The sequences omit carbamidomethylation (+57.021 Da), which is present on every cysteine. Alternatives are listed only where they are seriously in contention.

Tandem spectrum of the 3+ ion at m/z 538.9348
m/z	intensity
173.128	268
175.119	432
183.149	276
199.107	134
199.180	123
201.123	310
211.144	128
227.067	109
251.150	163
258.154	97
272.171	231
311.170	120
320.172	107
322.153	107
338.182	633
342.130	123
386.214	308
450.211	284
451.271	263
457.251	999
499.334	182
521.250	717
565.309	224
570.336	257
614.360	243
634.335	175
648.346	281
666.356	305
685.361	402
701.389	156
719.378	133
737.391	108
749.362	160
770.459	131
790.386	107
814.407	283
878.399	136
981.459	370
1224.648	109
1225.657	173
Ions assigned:
ion	m/z
y1	175.119
y2	322.153
y3	450.211
y4	521.250
y5	634.335
y6	749.362
y7	878.399
b2	201.123
b3	338.182
b4	451.271
b5	565.309
b6	666.356
b7	737.391
b9	981.459
y2-CH4SO	258.154
y3-CH4SO	386.214
y4-CH4SO	457.251
y5-CH4SO	570.336
y6-CH4SO	685.361
y7-CH4SO	814.407
b3-H2O	320.172
b6-H2O	648.346
b7-H2O	719.378
a2	173.128
internal IH	251.150
Top candidate: SIHINTAEDIAQM[+15.9949]R
Probability: 99%
Elemental formula: C66H111N21O24S
Calculated mass: 1613.7832 Da
Explained intensity: 76%
Cleavages seen: 12 of 13
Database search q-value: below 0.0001
From protein: Methionine aminopeptidase (map, Q1LNF9)
Residues: 2-15
Taxon: Cupriavidus metallidurans
Neutral mass: 1613.783 Da
Residues whose order the peaks leave open: S1-I2

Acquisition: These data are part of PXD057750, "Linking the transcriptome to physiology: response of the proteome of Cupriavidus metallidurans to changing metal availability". Sample organism: Cupriavidus metallidurans CH34. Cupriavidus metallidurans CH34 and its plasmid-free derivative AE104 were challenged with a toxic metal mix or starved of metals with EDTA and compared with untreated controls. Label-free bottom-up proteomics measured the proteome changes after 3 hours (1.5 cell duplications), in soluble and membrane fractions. Sample details: medium: Tris-buffered mineral salt medium with sodium gluconate. Protease for the digest: trypsin. Peptides were fragmented with HCD and the spectra were recorded on Orbitrap Exploris 480.